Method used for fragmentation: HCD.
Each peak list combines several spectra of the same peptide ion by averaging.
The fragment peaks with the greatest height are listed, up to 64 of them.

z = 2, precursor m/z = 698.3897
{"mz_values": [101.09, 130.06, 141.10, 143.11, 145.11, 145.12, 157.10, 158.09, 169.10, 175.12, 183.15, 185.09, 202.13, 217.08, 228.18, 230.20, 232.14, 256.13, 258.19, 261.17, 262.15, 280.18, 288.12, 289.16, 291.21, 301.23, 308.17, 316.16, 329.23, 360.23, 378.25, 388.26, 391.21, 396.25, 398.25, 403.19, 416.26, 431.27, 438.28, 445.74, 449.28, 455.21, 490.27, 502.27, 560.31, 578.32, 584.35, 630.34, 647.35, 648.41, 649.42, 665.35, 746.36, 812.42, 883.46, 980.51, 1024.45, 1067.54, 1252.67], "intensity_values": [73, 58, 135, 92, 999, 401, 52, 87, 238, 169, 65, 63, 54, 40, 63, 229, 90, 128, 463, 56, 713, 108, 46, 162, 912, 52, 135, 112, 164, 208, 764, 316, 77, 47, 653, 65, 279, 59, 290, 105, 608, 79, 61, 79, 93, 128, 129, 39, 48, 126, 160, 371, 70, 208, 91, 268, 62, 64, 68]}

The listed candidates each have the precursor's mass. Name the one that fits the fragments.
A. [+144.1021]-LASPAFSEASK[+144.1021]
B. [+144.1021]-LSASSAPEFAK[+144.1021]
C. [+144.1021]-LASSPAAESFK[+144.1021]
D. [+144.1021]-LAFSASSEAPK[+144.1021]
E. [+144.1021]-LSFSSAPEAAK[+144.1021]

A
The b and y ion matches total 13 for A, 4 for B, 7 for C, 5 for D and 2 for E.

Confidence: high
Peak assignments: internal-PA-28 141.10, cleaved tag 145.11, internal-SP-28 157.10, internal-PA 169.10, internal-SP 185.09, internal-SE 217.08, a1 230.20, internal-ASP 256.13, b1 258.19, internal-SEA 288.12, y1 291.21, a2 301.23, internal-PAF 316.16, b2 329.23, y2-18 360.23, y2 378.25, a3 388.26, b3-18 398.25, internal-SPAF 403.19, b3 416.26, y3-18 431.27, y3 449.28, y4-18 560.31, y4 578.32, b5 584.35, y5-18 647.35, y5 665.35, y6 812.42, y7 883.46, y8 980.51, y9 1067.54